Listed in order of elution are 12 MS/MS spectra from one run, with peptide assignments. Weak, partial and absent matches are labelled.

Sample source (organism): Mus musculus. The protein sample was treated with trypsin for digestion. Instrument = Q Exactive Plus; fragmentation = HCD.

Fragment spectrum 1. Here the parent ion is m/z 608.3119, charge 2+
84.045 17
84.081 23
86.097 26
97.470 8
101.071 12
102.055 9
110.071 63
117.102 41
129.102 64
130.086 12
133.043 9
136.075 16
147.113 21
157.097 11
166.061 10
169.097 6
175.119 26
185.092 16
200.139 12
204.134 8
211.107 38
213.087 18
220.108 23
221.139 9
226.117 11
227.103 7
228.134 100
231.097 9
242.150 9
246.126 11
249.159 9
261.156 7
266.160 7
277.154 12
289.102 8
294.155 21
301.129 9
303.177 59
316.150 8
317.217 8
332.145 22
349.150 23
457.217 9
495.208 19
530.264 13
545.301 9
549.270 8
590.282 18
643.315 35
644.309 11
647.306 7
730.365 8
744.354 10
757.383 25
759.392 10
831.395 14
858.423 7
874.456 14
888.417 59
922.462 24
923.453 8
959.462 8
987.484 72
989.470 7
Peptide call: VQVGSTPQDQR isolated at M+1 - very likely
Mods: none; Monoisotopic mass: 1213.6051 Da; Intensity explained: 37%; Backbone bonds with an ion: 6 of 10
Explained peaks:
84.045 immonium Q-NH3
101.071 immonium Q
175.119 y(1)
200.139 a(2)
211.107 b(2)-NH3
228.134 b(2)
303.177 y(2)
549.270 y(10)-H2O++
643.315 y(5)
831.395 y(7)
888.417 y(8)
987.484 y(9)

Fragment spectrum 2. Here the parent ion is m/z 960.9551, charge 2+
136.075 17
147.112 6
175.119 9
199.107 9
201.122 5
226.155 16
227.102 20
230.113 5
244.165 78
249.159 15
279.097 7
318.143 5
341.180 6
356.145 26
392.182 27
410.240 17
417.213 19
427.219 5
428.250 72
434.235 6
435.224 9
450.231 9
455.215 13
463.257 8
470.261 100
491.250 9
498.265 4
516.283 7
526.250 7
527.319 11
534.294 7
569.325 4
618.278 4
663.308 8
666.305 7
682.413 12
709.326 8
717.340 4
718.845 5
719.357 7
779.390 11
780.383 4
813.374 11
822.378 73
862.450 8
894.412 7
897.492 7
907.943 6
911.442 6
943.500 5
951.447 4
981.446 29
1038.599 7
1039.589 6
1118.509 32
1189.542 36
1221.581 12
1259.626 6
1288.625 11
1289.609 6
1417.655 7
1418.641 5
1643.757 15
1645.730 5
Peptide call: YLPEEVAHSDISETSSR isolated at M+1 - near certain
Mods: none; Monoisotopic mass: 1918.8908 Da; Intensity explained: 37%; Backbone bonds with an ion: 10 of 16
Explained peaks:
136.075 immonium Y
175.119 y(1)
249.159 a(2)
356.145 int(PEE)
450.231 y(4)
455.215 int(PEEV)
526.250 int(PEEVA)
663.308 int(PEEVAH)
666.305 y(6)
709.326 y(13)++
779.390 y(7)
813.374 y(15)-H2O++
822.378 y(15)++
894.412 y(8)
951.447 parent-H2O++
981.446 y(9)
1118.509 y(10)
1189.542 y(11)
1417.655 y(13)
1643.757 y(15)

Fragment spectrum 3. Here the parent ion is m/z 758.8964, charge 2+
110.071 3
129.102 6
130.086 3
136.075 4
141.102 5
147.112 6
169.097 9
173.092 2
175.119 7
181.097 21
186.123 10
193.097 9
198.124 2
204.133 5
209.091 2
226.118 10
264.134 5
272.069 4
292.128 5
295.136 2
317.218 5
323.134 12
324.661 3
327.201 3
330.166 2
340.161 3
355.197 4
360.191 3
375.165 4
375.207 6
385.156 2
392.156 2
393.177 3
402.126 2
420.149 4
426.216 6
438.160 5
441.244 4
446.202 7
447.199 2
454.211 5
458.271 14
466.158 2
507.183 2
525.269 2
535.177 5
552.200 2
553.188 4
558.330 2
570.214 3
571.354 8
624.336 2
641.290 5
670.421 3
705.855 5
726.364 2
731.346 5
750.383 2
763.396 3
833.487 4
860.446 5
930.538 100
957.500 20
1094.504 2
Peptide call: [Carbamidomethyl]-DDNGKPYVLPSVR - toss-up; or DDNGK[Carbamidomethyl]PYVLPSVR - long shot
Too few site-determining ions to place the modification firmly.
Explained peaks, taking the likeliest candidate:
136.075 immonium Y
175.119 y(1)
327.201 y(6)-NH3++
360.191 int(PYV)
402.126 b(3)
441.244 y(4)-NH3
458.271 y(4)
558.330 y(10)++
570.214 b(5)-NH3
571.354 y(5)
670.421 y(6)
750.383 parent-NH3++
833.487 y(7)
930.538 y(8)

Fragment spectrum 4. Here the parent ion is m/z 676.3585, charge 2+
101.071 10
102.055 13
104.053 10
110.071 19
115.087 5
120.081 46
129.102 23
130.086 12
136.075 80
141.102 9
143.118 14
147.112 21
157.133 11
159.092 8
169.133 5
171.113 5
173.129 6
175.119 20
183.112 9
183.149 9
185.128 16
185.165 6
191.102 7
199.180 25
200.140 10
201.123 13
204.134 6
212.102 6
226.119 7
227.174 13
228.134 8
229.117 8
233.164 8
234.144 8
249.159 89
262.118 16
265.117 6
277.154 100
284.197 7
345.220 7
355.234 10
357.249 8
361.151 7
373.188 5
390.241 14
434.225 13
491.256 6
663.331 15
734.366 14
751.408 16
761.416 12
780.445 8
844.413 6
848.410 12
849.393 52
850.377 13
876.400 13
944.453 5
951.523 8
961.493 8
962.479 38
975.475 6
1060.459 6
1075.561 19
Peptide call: YLILN[Deamidated]ATQAESK - near certain
Mods: deamidation on N5; Monoisotopic mass: 1350.7031 Da; Intensity explained: 57%; Backbone bonds with an ion: 8 of 11
Explained peaks:
101.071 immonium Q
102.055 immonium E
129.102 y(1)-H2O
130.086 y(1)-NH3
136.075 immonium Y
147.112 y(1)
199.180 int(LI-CO)
201.123 int(LN[Deamidated]-CO)
227.174 int(LI)
229.117 int(LN[Deamidated])
234.144 y(2)
249.159 a(2)
277.154 b(2)
390.241 b(3)
434.225 y(4)
663.331 y(6)
734.366 y(7)
849.393 y(8)
962.479 y(9)
1075.561 y(10)

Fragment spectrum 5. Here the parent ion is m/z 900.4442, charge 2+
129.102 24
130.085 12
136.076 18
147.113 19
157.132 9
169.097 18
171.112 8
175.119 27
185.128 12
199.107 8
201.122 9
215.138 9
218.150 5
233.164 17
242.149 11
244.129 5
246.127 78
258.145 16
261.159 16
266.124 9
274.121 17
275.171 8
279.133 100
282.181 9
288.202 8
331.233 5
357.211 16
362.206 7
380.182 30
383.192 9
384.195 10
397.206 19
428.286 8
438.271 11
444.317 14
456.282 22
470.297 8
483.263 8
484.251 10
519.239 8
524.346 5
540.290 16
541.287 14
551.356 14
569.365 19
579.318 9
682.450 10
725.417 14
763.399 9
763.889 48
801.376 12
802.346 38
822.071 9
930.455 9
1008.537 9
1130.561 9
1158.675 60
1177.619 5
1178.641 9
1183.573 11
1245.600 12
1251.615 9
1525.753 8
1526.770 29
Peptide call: C[Carbamidomethyl]IPALDSLKPAN[Deamidated]EDQK - very likely
Mods: carbamidomethylation on C1 and deamidation on N12; Monoisotopic mass: 1798.8771 Da; Intensity explained: 34%; Backbone bonds with an ion: 8 of 15
Explained peaks:
129.102 y(1)-H2O
130.085 y(1)-NH3
147.113 y(1)
246.127 a(2)
258.145 y(2)-NH3
274.121 b(2)
275.171 y(2)
282.181 int(IPA)
397.206 int(PALD)
519.239 y(4)
763.889 y(14)++
802.346 y(7)
930.455 y(8)
1130.561 y(10)
1245.600 y(11)
1526.770 y(14)

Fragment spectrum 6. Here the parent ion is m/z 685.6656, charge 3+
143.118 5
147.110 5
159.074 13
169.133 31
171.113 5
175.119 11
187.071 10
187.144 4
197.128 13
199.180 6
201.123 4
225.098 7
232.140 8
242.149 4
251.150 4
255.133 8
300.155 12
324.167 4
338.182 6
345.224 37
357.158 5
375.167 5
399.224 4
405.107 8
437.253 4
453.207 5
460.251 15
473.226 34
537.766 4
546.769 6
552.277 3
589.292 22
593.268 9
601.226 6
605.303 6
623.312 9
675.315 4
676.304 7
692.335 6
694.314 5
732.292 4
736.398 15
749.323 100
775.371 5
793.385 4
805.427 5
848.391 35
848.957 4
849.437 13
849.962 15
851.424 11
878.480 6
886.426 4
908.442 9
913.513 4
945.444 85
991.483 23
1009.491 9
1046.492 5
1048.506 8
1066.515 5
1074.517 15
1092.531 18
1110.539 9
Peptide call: N[Deamidated]ALVSHLDGTTPVC[Carbamidomethyl]EDIGR - near certain
Mods: deamidation on N1 and carbamidomethylation on C14; Monoisotopic mass: 2053.9739 Da; Intensity explained: 80%; Backbone bonds with an ion: 16 of 18
Explained peaks:
143.118 int(IG-CO)
159.074 a(2)
169.133 int(PV-CO)
171.113 int(IG)
175.119 y(1)
187.071 b(2)
197.128 int(PV)
225.098 int(SH)
232.140 y(2)
251.150 int(HL)
300.155 b(3)
324.167 int(VSH)
338.182 int(SHL)
345.224 y(3)
357.158 int(PVC[Carbamidomethyl])
375.167 y(6)++
399.224 b(4)
405.107 int(C[Carbamidomethyl]ED)
437.253 int(LVSH)
453.207 int(SHLD)
460.251 y(4)
473.226 y(8)++
546.769 b(11)-H2O++
589.292 y(5)
601.226 int(PVC[Carbamidomethyl]ED)
605.303 b(6)-H2O
623.312 b(6)
732.292 y(6)-NH3
736.398 b(7)
749.323 y(6)
848.391 y(7)
851.424 b(8)
908.442 b(9)
945.444 y(8)
991.483 b(10)-H2O
1009.491 b(10)
1046.492 y(9)
1092.531 b(11)-H2O
1110.539 b(11)

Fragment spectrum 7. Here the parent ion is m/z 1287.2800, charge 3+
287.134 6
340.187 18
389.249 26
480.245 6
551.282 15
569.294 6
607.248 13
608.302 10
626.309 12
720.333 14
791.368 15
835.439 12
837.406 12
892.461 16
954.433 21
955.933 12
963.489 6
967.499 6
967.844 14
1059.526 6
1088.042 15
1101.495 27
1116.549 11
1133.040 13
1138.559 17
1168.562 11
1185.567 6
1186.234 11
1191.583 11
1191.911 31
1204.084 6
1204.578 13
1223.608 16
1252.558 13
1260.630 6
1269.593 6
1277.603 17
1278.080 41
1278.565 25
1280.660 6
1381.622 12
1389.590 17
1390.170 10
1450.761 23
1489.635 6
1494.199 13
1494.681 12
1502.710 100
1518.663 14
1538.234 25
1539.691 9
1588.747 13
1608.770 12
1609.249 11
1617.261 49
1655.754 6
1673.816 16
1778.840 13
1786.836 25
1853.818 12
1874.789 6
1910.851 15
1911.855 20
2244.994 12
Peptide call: GTGAPELGTAPEEELAALQLGPTHHEC[Carbamidomethyl]EAGPPHDTLR isolated at M+1 - near certain
Mods: carbamidomethylation on C27; Monoisotopic mass: 3857.8279 Da; Intensity explained: 53%; Backbone bonds with an ion: 20 of 36
Explained peaks:
287.134 b(4)
340.187 int(PEL)
389.249 y(3)
569.294 int(PELGTA)
608.302 b(7)-H2O
626.309 b(7)
835.439 y(7)
837.406 b(10)-H2O
892.461 y(8)
955.933 y(17)++
963.489 y(9)
1133.040 y(20)++
1168.562 y(21)++
1204.084 y(22)++
1204.578 y(22)++ isotope
1252.558 y(11)
1260.630 y(23)++
1381.622 y(12)
1494.199 y(27)-NH3++
1502.710 y(27)++
1518.663 y(13)
1538.234 y(28)++
1588.747 y(29)++
1608.770 y(30)-NH3++
1617.261 y(30)++
1655.754 y(14)
1673.816 y(31)++
1786.836 y(33)++
1853.818 y(16)
1910.851 y(17)
1911.855 y(17) isotope

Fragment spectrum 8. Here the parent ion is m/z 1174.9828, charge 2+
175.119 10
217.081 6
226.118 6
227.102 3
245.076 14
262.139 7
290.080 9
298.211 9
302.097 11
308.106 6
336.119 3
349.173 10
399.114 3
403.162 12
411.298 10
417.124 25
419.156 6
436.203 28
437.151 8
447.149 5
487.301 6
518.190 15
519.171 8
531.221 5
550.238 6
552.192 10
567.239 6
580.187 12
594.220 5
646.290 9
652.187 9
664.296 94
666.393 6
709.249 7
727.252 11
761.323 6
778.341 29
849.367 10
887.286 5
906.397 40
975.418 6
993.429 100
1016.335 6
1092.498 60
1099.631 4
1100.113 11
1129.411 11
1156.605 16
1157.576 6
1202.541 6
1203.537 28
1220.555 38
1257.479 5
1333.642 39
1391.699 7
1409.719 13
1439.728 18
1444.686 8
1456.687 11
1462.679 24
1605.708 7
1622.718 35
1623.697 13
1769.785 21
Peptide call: DEGDYFC[Carbamidomethyl]ELQVSGANPMSSN[Deamidated]K - near certain
Mods: carbamidomethylation on C7 and deamidation on N20; Monoisotopic mass: 2347.9573 Da; Intensity explained: 78%; Backbone bonds with an ion: 17 of 20
Explained peaks:
217.081 a(2)
245.076 b(2)
262.139 y(2)
290.080 int(C[Carbamidomethyl]E)
302.097 b(3)
308.106 int(FC[Carbamidomethyl])
336.119 int(GDY)
349.173 y(3)
399.114 b(4)-H2O
403.162 int(C[Carbamidomethyl]EL)
417.124 b(4)
436.203 y(4)
437.151 int(FC[Carbamidomethyl]E)
518.190 int(PMSSN[Deamidated])
531.221 int(C[Carbamidomethyl]ELQ)
552.192 a(5)
567.239 y(5)
580.187 b(5)
646.290 y(6)-H2O
664.296 y(6)
709.249 b(6)-H2O
727.252 b(6)
778.341 y(7)
887.286 b(7)
906.397 y(9)
975.418 y(10)-H2O
993.429 y(10)
1016.335 b(8)
1092.498 y(11)
1129.411 b(9)
1202.541 y(12)-H2O
1203.537 y(12)-NH3
1220.555 y(12)
1257.479 b(10)
1333.642 y(13)
1462.679 y(14)
1622.718 y(15)
1769.785 y(16)

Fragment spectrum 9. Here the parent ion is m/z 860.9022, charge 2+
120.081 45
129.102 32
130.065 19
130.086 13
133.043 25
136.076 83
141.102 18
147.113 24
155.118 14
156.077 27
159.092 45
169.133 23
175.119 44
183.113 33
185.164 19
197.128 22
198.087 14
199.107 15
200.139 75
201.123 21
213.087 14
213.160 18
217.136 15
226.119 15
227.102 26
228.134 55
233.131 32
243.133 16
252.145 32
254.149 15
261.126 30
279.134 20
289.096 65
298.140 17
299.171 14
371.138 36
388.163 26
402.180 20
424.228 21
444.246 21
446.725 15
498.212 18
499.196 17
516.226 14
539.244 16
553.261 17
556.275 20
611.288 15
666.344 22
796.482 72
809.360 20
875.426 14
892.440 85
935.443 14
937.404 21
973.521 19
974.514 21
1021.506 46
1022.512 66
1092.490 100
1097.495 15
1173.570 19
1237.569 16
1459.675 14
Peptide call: QVC[Carbamidomethyl]QLPGLFC[Carbamidomethyl]YAQH - toss-up
Explained peaks:
120.081 immonium F
133.043 immonium C(cam)
136.076 immonium Y
156.077 y(1)
200.139 a(2)
228.134 b(2)
371.138 b(3)-NH3
388.163 b(3)
402.180 int(C[Carbamidomethyl]QL)
498.212 b(4)-H2O
499.196 b(4)-NH3
516.226 b(4)
611.288 b(5)-H2O
1092.490 y(9)

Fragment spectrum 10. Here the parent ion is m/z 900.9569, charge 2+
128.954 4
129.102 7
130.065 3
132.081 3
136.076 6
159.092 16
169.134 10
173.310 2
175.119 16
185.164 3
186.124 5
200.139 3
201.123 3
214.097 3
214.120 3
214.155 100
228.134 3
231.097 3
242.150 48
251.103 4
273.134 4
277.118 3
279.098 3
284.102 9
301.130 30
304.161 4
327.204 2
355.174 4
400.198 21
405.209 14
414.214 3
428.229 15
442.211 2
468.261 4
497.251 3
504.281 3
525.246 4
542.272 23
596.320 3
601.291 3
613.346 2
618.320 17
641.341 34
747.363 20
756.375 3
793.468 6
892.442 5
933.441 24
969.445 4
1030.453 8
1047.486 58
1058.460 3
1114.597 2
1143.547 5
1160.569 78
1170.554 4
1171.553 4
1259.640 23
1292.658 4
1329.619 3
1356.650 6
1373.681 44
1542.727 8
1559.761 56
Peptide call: [Carbamidomethyl]-AIWNVINWENVTER - likely
Explained peaks:
159.092 immonium W
175.119 y(1)
186.124 int(NV-CO)
200.139 int(IN-CO)
201.123 int(VT)
214.120 int(NV)
214.155 a(2)
228.134 int(IN)
231.097 int(TE)
242.150 b(2)
273.134 int(WN-CO)
301.130 int(WN)
304.161 y(2)
327.204 int(NVI)
400.198 int(WNV)
405.209 y(3)
414.214 int(IWN)
428.229 b(3)
504.281 y(4)
525.246 b(4)-NH3
542.272 b(4)
601.291 y(5)-NH3
613.346 a(5)
618.320 y(5)
641.341 b(5)
747.363 y(6)
892.442 parent-NH3++
933.441 y(7)
1030.453 y(8)-NH3
1047.486 y(8)
1143.547 y(9)-NH3
1160.569 y(9)
1259.640 y(10)
1356.650 y(11)-NH3
1373.681 y(11)
1542.727 y(12)-NH3
1559.761 y(12)

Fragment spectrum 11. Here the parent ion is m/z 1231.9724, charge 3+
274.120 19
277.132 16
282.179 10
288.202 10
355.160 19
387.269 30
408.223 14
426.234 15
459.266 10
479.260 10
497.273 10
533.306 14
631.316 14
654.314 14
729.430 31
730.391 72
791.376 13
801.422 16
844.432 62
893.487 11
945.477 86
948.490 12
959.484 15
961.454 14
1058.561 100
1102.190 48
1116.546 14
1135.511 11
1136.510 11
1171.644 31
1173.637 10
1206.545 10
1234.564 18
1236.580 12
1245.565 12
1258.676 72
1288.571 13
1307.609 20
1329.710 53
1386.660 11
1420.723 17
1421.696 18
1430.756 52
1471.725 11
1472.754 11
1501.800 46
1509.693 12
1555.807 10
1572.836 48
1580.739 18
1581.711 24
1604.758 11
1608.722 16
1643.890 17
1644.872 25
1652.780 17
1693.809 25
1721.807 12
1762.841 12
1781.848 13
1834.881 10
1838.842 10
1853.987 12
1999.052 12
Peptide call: LC[Carbamidomethyl]PQEC[Carbamidomethyl]PHIVFQAISGPLAAATASILTNPMDVIR isolated at M+3 - near certain
Mods: carbamidomethylation on C2 and carbamidomethylation on C6; Monoisotopic mass: 3689.8732 Da; Intensity explained: 58%; Backbone bonds with an ion: 18 of 33
Explained peaks:
274.120 b(2)
282.179 int(PLA)
288.202 y(2)
355.160 int(PQE)
387.269 y(3)
426.234 int(LTNP)
730.391 y(6)
844.432 y(7)
945.477 y(8)
1058.561 y(9)
1171.644 y(10)
1234.564 b(10)
1258.676 y(11)
1329.710 y(12)
1430.756 y(13)
1501.800 y(14)
1509.693 b(12)
1555.807 y(15)-NH3
1572.836 y(15)
1580.739 b(13)
1693.809 b(14)
1762.841 b(15)-H2O
1853.987 y(18)

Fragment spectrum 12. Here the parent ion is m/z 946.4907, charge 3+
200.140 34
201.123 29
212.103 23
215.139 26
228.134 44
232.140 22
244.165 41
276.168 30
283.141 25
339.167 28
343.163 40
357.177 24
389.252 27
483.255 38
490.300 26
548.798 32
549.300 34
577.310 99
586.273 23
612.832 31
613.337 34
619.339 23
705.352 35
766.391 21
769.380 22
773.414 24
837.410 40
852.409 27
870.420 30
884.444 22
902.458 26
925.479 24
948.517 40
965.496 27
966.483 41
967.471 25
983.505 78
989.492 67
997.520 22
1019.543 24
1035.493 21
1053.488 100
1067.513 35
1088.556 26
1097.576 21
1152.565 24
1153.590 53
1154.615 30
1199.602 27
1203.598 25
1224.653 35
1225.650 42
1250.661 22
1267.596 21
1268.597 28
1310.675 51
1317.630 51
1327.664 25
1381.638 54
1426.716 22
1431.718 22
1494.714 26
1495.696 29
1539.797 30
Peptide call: ELNIDVADVESLLVQ[Deamidated]C[Carbamidomethyl]ILDNTIHGR - toss-up; or ELNIDVADVESLLVQC[Carbamidomethyl]ILDN[Deamidated]TIHGR - long shot; or ELNIDVADVESLLVQC[Carbamidomethyl]ILDNTIHGR isolated at M+1 - long shot; or AAGTTVVEVEEIVDIGSFAPEDIHIPK isolated at M+1 - long shot
Explained peaks, taking the likeliest candidate:
215.139 a(2)
232.140 y(2)
339.167 b(3)-H2O
357.177 b(3)
705.352 y(12)-NH3++
852.409 b(8)-H2O
870.420 b(8)
925.479 y(8)
1426.716 y(12)
1539.797 y(13)